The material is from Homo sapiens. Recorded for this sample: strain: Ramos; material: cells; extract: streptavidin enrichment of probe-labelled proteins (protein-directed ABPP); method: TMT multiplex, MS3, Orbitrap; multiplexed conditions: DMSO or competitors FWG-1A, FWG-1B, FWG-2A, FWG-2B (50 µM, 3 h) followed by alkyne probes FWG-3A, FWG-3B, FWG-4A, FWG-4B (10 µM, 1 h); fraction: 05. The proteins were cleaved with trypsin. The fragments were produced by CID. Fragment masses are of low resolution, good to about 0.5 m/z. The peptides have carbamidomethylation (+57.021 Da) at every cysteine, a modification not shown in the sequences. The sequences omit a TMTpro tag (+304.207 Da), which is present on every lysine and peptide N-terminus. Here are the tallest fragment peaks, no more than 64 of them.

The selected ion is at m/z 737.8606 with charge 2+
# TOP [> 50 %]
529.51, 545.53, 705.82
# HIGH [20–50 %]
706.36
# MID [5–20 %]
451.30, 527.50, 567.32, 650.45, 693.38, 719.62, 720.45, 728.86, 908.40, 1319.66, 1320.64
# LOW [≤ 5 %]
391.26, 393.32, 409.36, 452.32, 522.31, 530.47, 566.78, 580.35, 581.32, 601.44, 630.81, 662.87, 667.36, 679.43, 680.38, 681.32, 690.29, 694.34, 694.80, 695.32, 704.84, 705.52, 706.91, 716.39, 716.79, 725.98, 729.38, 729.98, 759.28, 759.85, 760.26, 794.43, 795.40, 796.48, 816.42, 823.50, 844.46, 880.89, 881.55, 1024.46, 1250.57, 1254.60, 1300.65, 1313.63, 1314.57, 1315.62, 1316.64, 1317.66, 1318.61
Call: FDLSQEM[+15.9949]ER
Conf.: 90%
Mods: oxidation on M7
Precursor error: -1.9 ppm
Explained intensity: 11%
Bond coverage: 6 of 8
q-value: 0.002
Source protein: Ankyrin repeat domain-containing protein 13A (ANKRD13A, Q8IZ07)
Position in protein: 202-210
Observed mass: 1473.707 Da
Order not fixed by the main ion series: S4-Q5, M7-E8
Labelled peaks: 451.30 [y3], 452.32 [b1], 567.32 [b2], 580.35 [y4], 680.38 [b3], 690.29 [y5-H2O], 728.86 [parent-H2O^2], 795.40 [y6], 908.40 [y7], 1024.46 [b6], 1300.65 [b8]